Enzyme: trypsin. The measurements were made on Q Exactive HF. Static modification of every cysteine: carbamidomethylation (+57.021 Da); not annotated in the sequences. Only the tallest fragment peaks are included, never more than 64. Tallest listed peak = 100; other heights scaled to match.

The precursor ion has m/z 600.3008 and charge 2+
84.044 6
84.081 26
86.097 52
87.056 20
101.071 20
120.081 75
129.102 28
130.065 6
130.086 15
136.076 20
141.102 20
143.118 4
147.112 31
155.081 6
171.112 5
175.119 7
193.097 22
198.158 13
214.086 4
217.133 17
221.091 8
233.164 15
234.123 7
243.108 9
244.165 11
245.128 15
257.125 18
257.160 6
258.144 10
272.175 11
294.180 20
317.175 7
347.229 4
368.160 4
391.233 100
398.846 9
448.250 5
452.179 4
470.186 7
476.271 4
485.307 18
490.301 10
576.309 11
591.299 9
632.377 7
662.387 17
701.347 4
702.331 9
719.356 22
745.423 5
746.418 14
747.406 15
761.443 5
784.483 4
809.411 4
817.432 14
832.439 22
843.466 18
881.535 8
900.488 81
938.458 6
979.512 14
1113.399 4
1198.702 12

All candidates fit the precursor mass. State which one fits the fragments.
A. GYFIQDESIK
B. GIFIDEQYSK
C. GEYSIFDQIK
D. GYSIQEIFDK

The peptide is GYFIQDESIK (A).

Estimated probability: 99%
Explained peaks: 84.044 -> immonium E-H2O; 84.081 -> immonium K-NH3; 86.097 -> immonium L/I; 101.071 -> immonium Q; 120.081 -> immonium F; 129.102 -> y1-H2O; 130.086 -> y1-NH3; 136.076 -> immonium Y; 147.112 -> y1; 193.097 -> a2; 221.091 -> b2; 347.229 -> y3; 368.160 -> b3; 476.271 -> y4; 591.299 -> y5; 701.347 -> y6-H2O; 702.331 -> y6-NH3; 719.356 -> y6; 832.439 -> y7; 979.512 -> y8
Apparently also in the isolation window: LWGPGLQTATR/2 at m/z 600.33, with 175.119 -> y1; 448.250 -> y4; 576.309 -> y5; 746.418 -> y7; 843.466 -> y8; 900.488 -> y9